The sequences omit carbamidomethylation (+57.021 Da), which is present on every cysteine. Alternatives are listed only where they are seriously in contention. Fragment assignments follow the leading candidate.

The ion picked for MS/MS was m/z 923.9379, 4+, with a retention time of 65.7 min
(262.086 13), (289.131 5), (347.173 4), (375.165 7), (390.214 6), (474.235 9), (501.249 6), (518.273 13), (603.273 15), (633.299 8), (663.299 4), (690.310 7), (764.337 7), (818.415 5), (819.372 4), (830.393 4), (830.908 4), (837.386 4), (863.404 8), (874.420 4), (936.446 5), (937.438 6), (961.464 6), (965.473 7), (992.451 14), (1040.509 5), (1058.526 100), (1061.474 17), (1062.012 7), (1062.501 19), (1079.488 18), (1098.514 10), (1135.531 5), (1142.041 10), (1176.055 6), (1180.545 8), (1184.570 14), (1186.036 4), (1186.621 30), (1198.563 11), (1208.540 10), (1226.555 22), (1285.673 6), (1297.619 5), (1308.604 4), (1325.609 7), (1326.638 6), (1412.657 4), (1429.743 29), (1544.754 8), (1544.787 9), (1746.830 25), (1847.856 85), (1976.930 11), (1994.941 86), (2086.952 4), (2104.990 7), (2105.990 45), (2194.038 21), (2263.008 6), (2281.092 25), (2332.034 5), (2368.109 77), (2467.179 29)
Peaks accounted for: 390.21 y3+; 518.27 y4+; 633.30 y5+; 961.46 y9+; 1058.53 y10+; 1186.62 y11+; 1285.67 y12+; 1429.74 y14+; 1544.75 y15+; 830.39 y16++; 1746.83 y17+; 1847.86 y18+; 1994.94 y19+; 1062.01 y20++; 2194.04 y21+; 2281.09 y22+; 2368.11 y23+; 1184.57 y23++; 2467.18 y24+; 262.09 b2+; 764.34 b7+; 863.40 b8+; 992.45 b9+; 1079.49 b10+; 1226.56 b11+; 1325.61 b12+; 1412.66 b13+; 501.25 y4-NH3+; 1040.51 y10-H2O+; 1976.93 y19-H2O+; 2104.99 y20-H2O+; 2105.99 y20-NH3+; 1176.06 y23-NH3++; 1061.47 b10-H2O+; 1208.54 b11-H2O+; 1308.60 b12-NH3+; 1198.56 a11+; 1297.62 a12+; 289.13 int(CK); 347.17 int(AQF); 375.17 int(PGGY); 474.24 int(PGGYV); 603.27 int(PGGYVE)
Ranking:
1. TCKPGGYVESFVSSAQFTSDDGSVKPGSALDQWGK, 99%
Modifications: only the fixed ones; Chemical formula: C161H242N42O56S; Calculated mass: 3691.7101 Da; Mass error: +3.4 ppm; Backbone bonds with an ion: 23 of 34; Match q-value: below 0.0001; Neutral mass: 3691.722 Da

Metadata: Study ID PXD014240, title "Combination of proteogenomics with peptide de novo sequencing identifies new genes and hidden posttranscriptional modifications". The sample was sourced from Sordaria macrospora. Recorded for this sample: strain: R19027 (wild type); genotype: wild type; genome: PRJNA391581; material: mycelium; time: 7 days; medium: BMM liquid medium; method: trypsin digestion, pH 8. Protease used: trypsin.